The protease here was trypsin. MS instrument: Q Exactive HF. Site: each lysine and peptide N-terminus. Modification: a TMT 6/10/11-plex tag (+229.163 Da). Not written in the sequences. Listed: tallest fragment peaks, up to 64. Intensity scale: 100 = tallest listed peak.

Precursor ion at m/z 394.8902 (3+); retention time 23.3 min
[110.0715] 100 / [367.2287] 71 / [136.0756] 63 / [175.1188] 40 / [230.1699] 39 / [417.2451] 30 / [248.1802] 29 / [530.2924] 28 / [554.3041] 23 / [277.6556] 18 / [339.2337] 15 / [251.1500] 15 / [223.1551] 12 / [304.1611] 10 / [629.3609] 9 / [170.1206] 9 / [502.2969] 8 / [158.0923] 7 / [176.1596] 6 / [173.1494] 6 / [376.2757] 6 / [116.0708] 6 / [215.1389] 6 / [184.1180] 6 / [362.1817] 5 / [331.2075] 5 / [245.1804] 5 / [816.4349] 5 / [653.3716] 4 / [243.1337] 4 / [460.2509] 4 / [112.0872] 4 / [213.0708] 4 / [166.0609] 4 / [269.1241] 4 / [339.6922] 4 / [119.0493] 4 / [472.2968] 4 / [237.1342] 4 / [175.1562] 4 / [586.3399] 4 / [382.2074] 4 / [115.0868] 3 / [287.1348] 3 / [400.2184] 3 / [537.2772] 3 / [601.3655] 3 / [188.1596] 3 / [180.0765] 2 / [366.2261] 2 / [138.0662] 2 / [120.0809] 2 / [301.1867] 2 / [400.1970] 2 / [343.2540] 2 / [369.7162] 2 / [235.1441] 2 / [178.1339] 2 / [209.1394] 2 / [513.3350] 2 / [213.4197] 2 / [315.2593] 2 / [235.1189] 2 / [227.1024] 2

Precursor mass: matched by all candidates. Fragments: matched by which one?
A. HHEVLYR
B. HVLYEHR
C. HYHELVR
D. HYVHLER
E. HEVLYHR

The peptide is HYVHLER (D).

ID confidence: secure
Annotation: immonium H 110.0715; b(1) 367.2287; immonium Y 136.0756; y(1) 175.1188; tag ion 230.1699; y(3) 417.2451; b(2) 530.2924; y(4) 554.3041; y(4)++ 277.6556; a(1) 339.2337; HL internal 251.1500; HL-CO internal 223.1551; y(2) 304.1611; b(3) 629.3609; a(2) 502.2969; y(1)-NH3 158.0923; LE-CO internal 215.1389; b(1)++ 184.1180; y(6) 816.4349; y(5) 653.3716; LE internal 243.1337; immonium R-NH3 112.0872; VH internal 237.1342; y(2)-NH3 287.1348; y(3)-NH3 400.2184; y(4)-NH3 537.2772; a(3) 601.3655; YVH internal 400.1970; VH-CO internal 209.1394